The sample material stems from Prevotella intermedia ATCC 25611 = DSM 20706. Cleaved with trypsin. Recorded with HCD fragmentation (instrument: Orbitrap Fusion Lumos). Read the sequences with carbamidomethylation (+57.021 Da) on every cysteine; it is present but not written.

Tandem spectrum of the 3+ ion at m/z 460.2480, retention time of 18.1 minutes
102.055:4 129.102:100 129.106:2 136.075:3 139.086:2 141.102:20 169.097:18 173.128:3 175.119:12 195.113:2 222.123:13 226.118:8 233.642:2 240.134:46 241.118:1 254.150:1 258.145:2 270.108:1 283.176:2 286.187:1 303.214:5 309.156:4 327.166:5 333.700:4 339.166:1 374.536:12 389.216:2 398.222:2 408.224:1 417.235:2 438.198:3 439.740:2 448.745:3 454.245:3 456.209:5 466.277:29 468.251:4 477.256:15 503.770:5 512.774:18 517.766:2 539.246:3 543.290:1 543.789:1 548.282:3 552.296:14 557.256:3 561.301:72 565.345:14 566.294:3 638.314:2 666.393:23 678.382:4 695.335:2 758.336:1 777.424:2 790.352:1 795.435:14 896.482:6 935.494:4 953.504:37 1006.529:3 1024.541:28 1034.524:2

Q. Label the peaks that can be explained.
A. 175.119 y_1 +R; 303.214 y_2 +K; 466.277 y_3 +Y; 233.642 y_3++; 565.345 y_4 +V; 283.176 y_4++; 666.393 y_5 +T; 333.700 y_5++; 795.435 y_6 +E; 398.222 y_6++; 896.482 y_7 +T; 448.745 y_7++; 953.504 y_8 +G; 477.256 y_8++; 1024.541 y_9 +A; 512.774 y_9++; 561.301 y_10++ +P; 374.536 y_10+++; 417.235 y_11+++ +K; 258.145 b_2 +EK; 286.187 y_2-NH3; 777.424 y_6-H2O; 389.216 y_6-H2O++; 439.740 y_7-H2O++; 935.494 y_8-H2O; 468.251 y_8-H2O++; 1006.529 y_9-H2O; 503.770 y_9-H2O++; 552.296 y_10-H2O++; 240.134 b_2-H2O; 241.118 b_2-NH3; 169.097 b_3-H2O++; 408.224 b_4-H2O; 566.294 b_6-H2O; 695.335 b_7-H2O; 102.055 a_1; 454.245 precursor-H2O+++; 226.118 internal-PAG; 327.166 internal-PAGT; 456.209 internal-PAGTE; 557.256 internal-PAGTET; 136.075 imm(Y)

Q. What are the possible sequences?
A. EKPAGTETVYKR
ID confidence: 99%
Other candidates: none